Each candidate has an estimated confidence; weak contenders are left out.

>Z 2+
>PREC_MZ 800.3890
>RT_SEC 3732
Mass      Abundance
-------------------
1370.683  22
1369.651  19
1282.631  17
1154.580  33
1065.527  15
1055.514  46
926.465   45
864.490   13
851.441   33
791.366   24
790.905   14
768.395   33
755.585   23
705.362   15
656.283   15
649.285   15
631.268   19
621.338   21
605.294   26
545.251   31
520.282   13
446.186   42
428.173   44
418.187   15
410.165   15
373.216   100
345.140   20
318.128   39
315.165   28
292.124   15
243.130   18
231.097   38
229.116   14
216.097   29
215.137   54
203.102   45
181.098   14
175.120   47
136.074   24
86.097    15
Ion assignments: y_1 (175.120), a_2 (203.102), int. SGA (216.097), int. VE (229.116), b_2 (231.097), int. SGAV (315.165), b_3 (318.128), int. ESGA (345.140), y_3 (373.216), a_5 (418.187), b_5-H2O (428.173), b_5 (446.186), y_4 (520.282), b_6 (545.251), y_5 (621.338), b_7-H2O (656.283), y_6 (768.395), p-H2O 2+ (791.366), y_7-H2O (851.441), y_8 (926.465), y_9 (1055.514), y_10 (1154.580), y_12 (1282.631), y_13 (1369.651)
Hits:
1) TESGAVEGTFTFPTR (confidence 99%)
PTMs: none | Chemical formula: C70H106N18O25 | Error: +3.6 ppm | Matched intensity: 71% | Bond coverage: 10 of 14 | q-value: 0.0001 | Taxon: Haloferax mediterranei

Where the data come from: The biological source of the sample is Haloferax mediterranei ATCC 33500. Proteolytic enzyme: trypsin. Which fragmentation method? CID.